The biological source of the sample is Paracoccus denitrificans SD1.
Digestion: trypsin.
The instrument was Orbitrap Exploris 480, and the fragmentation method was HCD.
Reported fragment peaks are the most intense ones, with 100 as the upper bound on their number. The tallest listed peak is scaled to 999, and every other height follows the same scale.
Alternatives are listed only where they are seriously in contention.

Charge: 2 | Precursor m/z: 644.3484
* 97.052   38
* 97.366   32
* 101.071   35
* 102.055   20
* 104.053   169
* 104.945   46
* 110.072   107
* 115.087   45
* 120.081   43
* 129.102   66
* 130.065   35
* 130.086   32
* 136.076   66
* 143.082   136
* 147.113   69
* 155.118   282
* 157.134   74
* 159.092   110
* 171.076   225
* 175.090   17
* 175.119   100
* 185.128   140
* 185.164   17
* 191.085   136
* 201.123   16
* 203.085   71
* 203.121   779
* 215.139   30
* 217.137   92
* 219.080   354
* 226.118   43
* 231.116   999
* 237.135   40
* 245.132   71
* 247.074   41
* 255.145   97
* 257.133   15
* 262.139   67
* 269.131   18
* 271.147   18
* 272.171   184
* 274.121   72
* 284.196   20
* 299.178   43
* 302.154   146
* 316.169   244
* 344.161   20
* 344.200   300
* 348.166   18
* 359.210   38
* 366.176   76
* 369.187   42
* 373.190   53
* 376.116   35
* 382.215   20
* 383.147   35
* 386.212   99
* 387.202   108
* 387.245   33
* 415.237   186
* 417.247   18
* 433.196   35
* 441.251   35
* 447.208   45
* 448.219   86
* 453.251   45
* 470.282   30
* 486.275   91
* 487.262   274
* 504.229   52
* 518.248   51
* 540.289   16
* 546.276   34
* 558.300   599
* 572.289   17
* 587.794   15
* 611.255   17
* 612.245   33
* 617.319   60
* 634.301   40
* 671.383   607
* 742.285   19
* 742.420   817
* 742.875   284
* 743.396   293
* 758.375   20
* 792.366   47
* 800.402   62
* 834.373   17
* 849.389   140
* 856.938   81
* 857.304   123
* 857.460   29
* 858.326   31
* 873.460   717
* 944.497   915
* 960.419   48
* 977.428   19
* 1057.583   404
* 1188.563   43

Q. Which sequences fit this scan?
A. {"VMIAMAIATNPR": "99%"}

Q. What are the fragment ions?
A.
| m/z | ion |
|---|---|
| 104.053 | imm M |
| 157.134 | IA-CO internal |
| 175.090 | AM-CO internal |
| 175.119 | y1 |
| 185.128 | IA internal |
| 203.085 | AM internal |
| 203.121 | a2 |
| 217.137 | MI-CO internal |
| 231.116 | b2 |
| 245.132 | MI internal |
| 255.145 | y2-NH3 |
| 272.171 | y2 |
| 274.121 | AMA internal |
| 316.169 | MIA internal |
| 344.200 | b3 |
| 369.187 | y3-NH3 |
| 386.212 | y3 |
| 387.245 | a4 |
| 415.237 | b4 |
| 447.208 | MIAM internal |
| 487.262 | y4 |
| 540.289 | y5-H2O |
| 546.276 | b5 |
| 558.300 | y5 |
| 617.319 | b6 |
| 671.383 | y6 |
| 742.420 | y7 |
| 873.460 | y8 |
| 944.497 | y9 |
| 1057.583 | y10 |

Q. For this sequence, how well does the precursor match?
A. m/z calculated: 644.3492. Resulting error: -1.3 ppm.

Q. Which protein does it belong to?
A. ABC transporter related protein (Pden_1668, A1B2M1), residues 162 to 173.

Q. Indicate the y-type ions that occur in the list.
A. y1, y2, y3, y4, y5, y6, y7, y8, y9 and y10.

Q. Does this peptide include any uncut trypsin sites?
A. No.